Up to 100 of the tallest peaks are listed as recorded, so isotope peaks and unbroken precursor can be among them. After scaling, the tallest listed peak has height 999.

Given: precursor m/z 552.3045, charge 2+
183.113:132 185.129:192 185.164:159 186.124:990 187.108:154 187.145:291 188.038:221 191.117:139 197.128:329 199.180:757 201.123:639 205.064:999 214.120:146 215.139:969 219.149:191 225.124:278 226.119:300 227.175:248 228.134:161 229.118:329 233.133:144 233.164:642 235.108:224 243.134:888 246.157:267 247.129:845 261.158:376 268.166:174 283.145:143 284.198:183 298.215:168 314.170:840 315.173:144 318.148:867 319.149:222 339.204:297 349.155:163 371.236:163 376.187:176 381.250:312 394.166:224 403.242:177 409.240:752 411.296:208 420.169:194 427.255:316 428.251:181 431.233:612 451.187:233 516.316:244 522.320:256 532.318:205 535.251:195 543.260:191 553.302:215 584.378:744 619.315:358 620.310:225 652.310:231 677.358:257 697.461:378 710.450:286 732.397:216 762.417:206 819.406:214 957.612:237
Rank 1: ELAILLGM(ox)LD, 0.99
Mods: oxidation on M8
Molecular formula: C49H86N10O16S
Theoretical neutral mass: 1102.5944 Da
Share of listed intensity explained: 40%
Protein's organism: Homo sapiens
Marked peaks: 215.139 [a2], 225.124 [b2-H2O], 229.118 [y2-H2O], 243.134 [b2], 247.129 [y2], 284.198 [LLG internal], 298.215 [LAI internal], 314.170 [b3], 315.173 [b3+i], 318.148 [LGM(ox) internal], 319.149 [LGM(ox) internal+i], 394.166 [y3], 409.240 [b4-H2O], 411.296 [LAIL internal], 427.255 [b4], 431.233 [LLGM(ox) internal], 451.187 [y4], 522.320 [b5-H2O], 677.358 [y6], 710.450 [b7]

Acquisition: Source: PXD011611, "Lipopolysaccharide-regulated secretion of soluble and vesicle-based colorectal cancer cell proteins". Species: Homo sapiens. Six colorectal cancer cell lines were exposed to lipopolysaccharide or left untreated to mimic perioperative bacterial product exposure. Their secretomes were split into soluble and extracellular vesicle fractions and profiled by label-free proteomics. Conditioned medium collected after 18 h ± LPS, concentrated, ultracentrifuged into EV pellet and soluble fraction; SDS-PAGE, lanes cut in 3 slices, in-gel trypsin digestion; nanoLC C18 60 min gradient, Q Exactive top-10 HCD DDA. Sample conditions: health: colorectal cancer. Protease: trypsin. Acquired on Q Exactive with HCD.